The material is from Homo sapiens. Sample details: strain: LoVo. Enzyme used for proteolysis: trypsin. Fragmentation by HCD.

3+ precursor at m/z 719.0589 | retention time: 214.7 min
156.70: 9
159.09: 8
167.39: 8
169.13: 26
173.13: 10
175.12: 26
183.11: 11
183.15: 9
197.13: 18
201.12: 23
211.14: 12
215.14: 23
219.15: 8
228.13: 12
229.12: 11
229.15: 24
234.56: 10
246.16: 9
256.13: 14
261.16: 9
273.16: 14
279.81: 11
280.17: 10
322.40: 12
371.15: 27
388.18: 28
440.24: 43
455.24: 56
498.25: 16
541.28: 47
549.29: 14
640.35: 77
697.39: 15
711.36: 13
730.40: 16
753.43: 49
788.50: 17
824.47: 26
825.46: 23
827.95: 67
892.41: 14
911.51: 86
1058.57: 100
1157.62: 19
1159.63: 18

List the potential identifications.
(+43.01)-TKDLPVTEAVFSALVTGHAR (prob. 0.99)

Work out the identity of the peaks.
y1	175.12
y2	246.16
y4	440.24
y5	541.28
y6	640.35
y7	753.43
y8	824.47
y9	911.51
y10	1058.57
y11	1157.62
y16²⁺	827.95
b2	273.16
b3	388.18
b6	697.39
b10²⁺	549.29
b2-NH3	256.13
b3-NH3	371.15
b8-H2O²⁺	455.24
internal PV-CO	169.13
internal VT-CO	173.13
internal VT-H2O	183.11
internal LP-CO	183.15
internal PV	197.13
internal VT	201.12
internal LP	211.14
internal DL	229.12
internal PVTEA	498.25

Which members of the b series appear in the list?
b2, b3, b6 and b10.

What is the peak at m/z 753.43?
The identity of the m/z 753.43 peak is y7: the last 7 residues (LVTGHAR), charge 1+.

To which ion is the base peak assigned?
It is y10 at m/z 1058.57: the last 10 residues (FSALVTGHAR), charge 1+.

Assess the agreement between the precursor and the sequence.
The calculated m/z equals 719.0550; accordingly, the error equals +5.4 ppm.